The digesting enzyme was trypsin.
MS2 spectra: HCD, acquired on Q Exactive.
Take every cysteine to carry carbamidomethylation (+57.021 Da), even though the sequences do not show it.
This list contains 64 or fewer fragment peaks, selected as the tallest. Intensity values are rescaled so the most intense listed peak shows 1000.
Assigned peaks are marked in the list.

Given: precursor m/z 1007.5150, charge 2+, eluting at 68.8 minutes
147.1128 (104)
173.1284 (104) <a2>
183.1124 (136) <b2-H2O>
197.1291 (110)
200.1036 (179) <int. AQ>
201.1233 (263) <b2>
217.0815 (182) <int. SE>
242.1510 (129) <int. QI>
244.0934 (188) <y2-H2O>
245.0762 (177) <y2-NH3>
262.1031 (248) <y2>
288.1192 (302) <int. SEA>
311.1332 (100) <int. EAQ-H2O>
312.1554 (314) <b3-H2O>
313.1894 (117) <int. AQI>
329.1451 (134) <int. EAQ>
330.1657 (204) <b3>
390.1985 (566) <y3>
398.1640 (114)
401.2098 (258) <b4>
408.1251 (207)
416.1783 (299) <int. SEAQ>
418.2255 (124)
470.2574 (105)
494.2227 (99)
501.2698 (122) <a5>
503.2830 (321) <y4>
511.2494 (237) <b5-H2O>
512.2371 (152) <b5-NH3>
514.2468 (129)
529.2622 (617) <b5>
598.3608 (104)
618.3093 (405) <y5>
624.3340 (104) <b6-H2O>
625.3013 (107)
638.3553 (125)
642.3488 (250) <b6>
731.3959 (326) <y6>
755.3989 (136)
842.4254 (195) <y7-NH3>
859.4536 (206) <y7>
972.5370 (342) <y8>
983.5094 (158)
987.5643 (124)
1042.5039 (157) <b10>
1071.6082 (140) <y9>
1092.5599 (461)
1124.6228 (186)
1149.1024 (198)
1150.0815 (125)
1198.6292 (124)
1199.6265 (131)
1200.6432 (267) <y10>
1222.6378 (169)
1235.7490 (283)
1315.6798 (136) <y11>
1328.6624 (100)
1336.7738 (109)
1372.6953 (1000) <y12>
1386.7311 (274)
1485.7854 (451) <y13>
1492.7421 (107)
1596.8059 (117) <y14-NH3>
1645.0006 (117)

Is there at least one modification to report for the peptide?
Negative.

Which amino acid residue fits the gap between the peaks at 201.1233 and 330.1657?
Subtraction gives 129.0424, which matches the residue mass of glutamate (E) (129.0426).

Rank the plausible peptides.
{"ISEAQIGDEVLQLDLKQD": "probable, 90%"}

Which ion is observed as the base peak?
m/z 1372.6953 represents y12, namely the last 12 residues (GDEVLQLDLKQD), charge 1+.

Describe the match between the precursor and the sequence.
Referenced to the computed m/z of 1007.5206, the error is -5.5 ppm.